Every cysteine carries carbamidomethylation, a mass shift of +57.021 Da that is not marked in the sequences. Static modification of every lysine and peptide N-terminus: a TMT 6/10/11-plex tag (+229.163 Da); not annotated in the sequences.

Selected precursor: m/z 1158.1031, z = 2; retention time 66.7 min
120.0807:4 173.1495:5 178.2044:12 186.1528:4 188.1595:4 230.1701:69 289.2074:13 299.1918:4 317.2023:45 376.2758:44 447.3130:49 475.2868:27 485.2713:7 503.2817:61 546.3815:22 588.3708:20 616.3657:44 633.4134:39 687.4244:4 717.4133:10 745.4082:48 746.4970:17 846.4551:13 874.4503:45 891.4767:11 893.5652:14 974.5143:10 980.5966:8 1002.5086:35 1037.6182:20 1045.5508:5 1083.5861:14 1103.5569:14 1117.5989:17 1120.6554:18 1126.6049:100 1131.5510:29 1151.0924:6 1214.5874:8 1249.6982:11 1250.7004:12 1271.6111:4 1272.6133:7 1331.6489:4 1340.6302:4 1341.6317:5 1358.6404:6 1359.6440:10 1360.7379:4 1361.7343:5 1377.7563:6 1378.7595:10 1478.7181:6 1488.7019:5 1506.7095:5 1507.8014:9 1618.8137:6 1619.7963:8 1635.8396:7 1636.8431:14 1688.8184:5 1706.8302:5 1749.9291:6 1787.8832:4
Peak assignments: 120.0807 -> F immonium, 230.1701 -> whole tag, 289.2074 -> a1+, 317.2023 -> b1+, 376.2758 -> y1+, 447.3130 -> y2+, 475.2868 -> a2+, 485.2713 -> b2-H2O+, 503.2817 -> b2+, 546.3815 -> y3+, 588.3708 -> a3+, 616.3657 -> b3+, 633.4134 -> y4+, 717.4133 -> a4+, 745.4082 -> b4+, 746.4970 -> y5+, 846.4551 -> a5+, 874.4503 -> b5+, 893.5652 -> y6+, 974.5143 -> a6+, 980.5966 -> y7+, 1002.5086 -> b6+, 1037.6182 -> y8+, 1103.5569 -> a7+, 1120.6554 -> y9-CH4SO+, 1131.5510 -> b7+, 1214.5874 -> b8-CH4SO+, 1249.6982 -> y10-CH4SO+, 1250.7004 -> y10-CH4SO+ isotope, 1271.6111 -> b9-CH4SO+, 1358.6404 -> b10-CH4SO+, 1359.6440 -> b10-CH4SO+ isotope, 1377.7563 -> y11-CH4SO+, 1635.8396 -> y13-CH4SO+
Likeliest peptide: SWIEEQEM(ox)GSFLSVAK (prob. 99%)
Calculated monoisotopic mass: 2314.1921 Da; Bond coverage: 15 of 15; Order not fixed by the main ion series: none

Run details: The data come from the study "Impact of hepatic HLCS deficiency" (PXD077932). Taxonomy: Mus musculus. The sample was digested using trypsin. Instrument used: Orbitrap Fusion Lumos. Fragmentation used: HCD.